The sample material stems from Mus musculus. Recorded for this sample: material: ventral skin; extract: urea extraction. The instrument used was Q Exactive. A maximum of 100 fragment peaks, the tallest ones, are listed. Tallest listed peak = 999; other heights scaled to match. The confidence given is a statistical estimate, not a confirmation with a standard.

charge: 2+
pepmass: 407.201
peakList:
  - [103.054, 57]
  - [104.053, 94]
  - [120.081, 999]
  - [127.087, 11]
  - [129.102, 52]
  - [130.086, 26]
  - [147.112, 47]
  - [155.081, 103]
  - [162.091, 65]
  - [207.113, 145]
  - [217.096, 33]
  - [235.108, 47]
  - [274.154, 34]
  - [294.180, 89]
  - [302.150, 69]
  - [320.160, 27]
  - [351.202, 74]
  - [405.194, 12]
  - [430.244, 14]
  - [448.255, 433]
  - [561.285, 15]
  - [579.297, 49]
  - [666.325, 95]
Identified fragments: none
Call: unknown
Observed mass: 812.387 Da